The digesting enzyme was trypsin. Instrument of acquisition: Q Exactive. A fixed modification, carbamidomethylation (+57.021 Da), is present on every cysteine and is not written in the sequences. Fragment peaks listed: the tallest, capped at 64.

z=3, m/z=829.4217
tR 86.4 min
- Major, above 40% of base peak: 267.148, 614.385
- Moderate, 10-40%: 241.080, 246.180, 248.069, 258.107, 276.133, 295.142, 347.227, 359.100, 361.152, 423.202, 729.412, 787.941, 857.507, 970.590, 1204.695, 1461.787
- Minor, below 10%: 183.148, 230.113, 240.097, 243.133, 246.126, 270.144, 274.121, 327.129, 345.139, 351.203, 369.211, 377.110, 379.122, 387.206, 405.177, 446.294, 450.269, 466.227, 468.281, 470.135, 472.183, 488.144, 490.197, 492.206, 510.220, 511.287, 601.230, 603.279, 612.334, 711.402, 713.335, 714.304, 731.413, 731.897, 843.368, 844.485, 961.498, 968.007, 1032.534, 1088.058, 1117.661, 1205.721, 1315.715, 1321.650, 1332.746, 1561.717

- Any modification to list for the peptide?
  No reportable modification.

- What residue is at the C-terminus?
  K (lysine).

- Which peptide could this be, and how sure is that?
  #1 FFQESCLLEQSFIKDPAVTVK [99%]

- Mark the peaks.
  246.180 y2 +VK, 347.227 y3 +T, 446.294 y4 +V, 614.385 y6 +PA, 729.412 y7 +D, 857.507 y8 +K, 970.590 y9 +I, 1117.661 y10 +F, 1204.695 y11 +S, 1332.746 y12 +Q, 1461.787 y13 +E, 787.941 y14^2 +L, 844.485 y15^2 +L, 968.007 y17^2 +SC, 1032.534 y18^2 +E, 295.142 b2 +FF, 423.202 b3 +Q, 711.402 y7-H2O, 1315.715 y12-NH3, 1088.058 y19-NH3^2, 267.148 a2, 230.113 internal QE-CO, 240.097 internal QE-H2O, 243.133 internal LE, 246.126 internal CL-CO, 248.069 internal SC, 258.107 internal QE, 274.121 internal CL, 276.133 internal FQ, 327.129 internal QES-H2O, 345.139 internal QES, 359.100 internal ESC-H2O, 361.152 internal SCL, 369.211 internal PAVT, 377.110 internal ESC, 387.206 internal CLL, 405.177 internal FQE, 468.281 internal PAVTV, 490.197 internal ESCL, 492.206 internal FQES